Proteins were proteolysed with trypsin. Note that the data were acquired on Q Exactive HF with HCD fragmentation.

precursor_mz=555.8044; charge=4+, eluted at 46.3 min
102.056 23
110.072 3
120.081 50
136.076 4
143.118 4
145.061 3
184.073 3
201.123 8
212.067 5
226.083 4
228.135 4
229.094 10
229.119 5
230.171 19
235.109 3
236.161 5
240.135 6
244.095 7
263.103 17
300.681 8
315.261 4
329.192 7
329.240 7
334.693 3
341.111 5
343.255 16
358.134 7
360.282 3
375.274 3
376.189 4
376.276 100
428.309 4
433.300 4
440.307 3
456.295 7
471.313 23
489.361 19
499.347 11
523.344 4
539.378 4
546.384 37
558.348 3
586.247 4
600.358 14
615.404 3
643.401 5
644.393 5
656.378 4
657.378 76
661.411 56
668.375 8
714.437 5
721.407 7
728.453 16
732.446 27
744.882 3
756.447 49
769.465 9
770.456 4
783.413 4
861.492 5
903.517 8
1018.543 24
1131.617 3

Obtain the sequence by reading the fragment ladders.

A precursor at m/z 555.8044 with charge 4+ means a neutral mass of 2219.188 Da.

For the y series, read from the C-terminus and start from water plus a proton (19.018):
y1 376.276: +357.258 = K(+229.16)
y2 489.361: +113.085 = L/I
y3 546.384: +57.023 = G
y4 661.411: +115.027 = maybe D
y5 732.446: +71.035 = A
y6 861.492: +129.046 = E
Whole peptide (MH+) minus the last y ion: 1358.70 = a stretch of undetermined residues

Reading the b ions from the N-terminus, with a proton (1.007) as the start:
b1 343.255: +342.248 = L/I with the terminal +229.16
b2 471.313: +128.058 = Q
b3 600.358: +129.045 = E
b4 657.378: +57.020 = G
b5 756.447: +99.069 = V
b6 903.517: +147.070 = F
b7 1018.543: +115.026 = D

Given the precursor mass, the b ion at 1018.543 and the y ion at 861.492 break bonds that are 341.17 apart: a stretch of undetermined residues

Combined: (tmt)-LQEGVFD<341.17>EA<115.027>GLK(tmt). These steps give only the mass of each gap. Any L could be I.

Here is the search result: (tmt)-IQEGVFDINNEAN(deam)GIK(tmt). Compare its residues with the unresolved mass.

341.17: INN, 341.170 by calculation
115.027: N(deam), 115.027 by calculation
Calculated mass 2219.184 Da; observed 2219.188 Da.

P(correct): 0.99
Peak assignments: 102.056 -> E immonium; 120.081 -> F immonium; 201.123 -> internal DI-28; 226.083 -> internal NE-18; 228.135 -> internal IN; 229.094 -> internal NN; 229.119 -> internal DI; 230.171 -> whole tag; 235.109 -> internal FD-28; 244.095 -> internal NE; 263.103 -> internal FD; 315.261 -> a(1); 343.255 -> b(1); 358.134 -> internal NNE; 376.189 -> internal FDI; 376.276 -> y(1); 471.313 -> b(2); 489.361 -> y(2); 546.384 -> y(3); 600.358 -> b(3); 643.401 -> y(4)-18; 657.378 -> b(4); 661.411 -> y(4); 728.453 -> a(5); 732.446 -> y(5); 756.447 -> b(5); 861.492 -> y(6); 903.517 -> b(6); 1018.543 -> b(7)